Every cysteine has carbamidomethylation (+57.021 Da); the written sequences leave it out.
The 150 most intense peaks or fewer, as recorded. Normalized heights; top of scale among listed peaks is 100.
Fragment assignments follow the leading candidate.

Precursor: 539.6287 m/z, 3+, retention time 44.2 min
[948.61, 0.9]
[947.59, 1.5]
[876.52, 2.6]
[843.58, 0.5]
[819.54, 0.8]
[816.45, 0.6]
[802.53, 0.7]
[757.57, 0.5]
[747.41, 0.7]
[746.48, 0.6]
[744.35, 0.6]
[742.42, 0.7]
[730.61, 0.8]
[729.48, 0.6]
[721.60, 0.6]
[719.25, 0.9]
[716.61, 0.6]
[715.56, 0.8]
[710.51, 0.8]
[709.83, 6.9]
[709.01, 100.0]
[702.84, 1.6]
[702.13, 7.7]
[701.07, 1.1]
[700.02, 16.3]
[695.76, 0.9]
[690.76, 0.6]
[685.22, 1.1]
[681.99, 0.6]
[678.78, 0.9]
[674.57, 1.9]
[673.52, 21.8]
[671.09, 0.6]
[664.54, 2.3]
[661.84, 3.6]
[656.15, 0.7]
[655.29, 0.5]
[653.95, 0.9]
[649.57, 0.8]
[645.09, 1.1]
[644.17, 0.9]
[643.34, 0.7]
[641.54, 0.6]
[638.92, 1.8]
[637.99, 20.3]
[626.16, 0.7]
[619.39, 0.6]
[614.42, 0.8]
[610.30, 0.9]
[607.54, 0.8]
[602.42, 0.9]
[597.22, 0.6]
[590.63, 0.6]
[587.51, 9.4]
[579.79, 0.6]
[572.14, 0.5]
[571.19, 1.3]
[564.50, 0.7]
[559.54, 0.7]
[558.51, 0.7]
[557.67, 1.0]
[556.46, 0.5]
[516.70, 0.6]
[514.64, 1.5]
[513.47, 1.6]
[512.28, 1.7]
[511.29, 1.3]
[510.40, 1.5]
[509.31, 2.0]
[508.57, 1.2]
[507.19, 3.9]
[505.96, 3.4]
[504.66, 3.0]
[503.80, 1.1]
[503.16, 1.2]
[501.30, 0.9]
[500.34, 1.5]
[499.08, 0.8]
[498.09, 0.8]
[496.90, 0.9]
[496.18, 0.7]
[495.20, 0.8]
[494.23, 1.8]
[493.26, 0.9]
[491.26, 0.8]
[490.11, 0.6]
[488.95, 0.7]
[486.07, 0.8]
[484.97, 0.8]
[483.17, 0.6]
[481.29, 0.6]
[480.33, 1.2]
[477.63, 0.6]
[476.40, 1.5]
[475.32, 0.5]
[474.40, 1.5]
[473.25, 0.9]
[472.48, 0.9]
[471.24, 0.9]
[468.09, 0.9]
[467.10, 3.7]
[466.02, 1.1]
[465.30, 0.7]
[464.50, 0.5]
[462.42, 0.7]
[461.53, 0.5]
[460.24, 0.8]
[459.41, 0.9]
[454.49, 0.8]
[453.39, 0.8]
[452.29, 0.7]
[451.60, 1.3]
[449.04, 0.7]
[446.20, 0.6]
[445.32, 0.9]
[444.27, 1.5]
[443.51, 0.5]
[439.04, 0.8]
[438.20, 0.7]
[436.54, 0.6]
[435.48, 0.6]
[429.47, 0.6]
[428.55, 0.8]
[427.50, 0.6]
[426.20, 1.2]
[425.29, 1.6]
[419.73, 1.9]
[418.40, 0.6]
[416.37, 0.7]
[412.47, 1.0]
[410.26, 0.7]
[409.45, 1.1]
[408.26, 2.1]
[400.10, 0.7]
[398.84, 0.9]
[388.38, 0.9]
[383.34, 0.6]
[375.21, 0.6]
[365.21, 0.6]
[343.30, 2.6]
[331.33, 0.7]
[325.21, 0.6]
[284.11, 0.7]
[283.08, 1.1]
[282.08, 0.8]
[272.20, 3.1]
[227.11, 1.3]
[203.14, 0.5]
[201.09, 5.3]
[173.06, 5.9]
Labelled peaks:
637.99,y12++
673.52,y13++ +A
709.01,y14++ +A
201.09,b2 +SL
272.20,b3 +A
343.30,b4 +A
664.54,y13-H2O++
700.02,y14-H2O++
173.06,a2
587.51,y11++ or b13++
ID: SLAATVGQAASSELRR
Estimated confidence: 90%
PTMs: none
Calculated mass: 1615.8642 Da
Error: +0.1 ppm
Explained intensity: 55%
Protein: Chorein N-terminal domain-containing protein (TCDM_08064, V5BHK6)
Protein positions: 762-777

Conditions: Taxonomy: Trypanosoma cruzi Dm28c. Recorded for this sample: strain: Dm28c; treatment: pull-down bait TcSub2. Digestion of the proteins employed trypsin. Measurements were performed with LTQ Orbitrap XL ETD as the instrument. Fragments were measured at unit resolution, so match them within 0.5 m/z.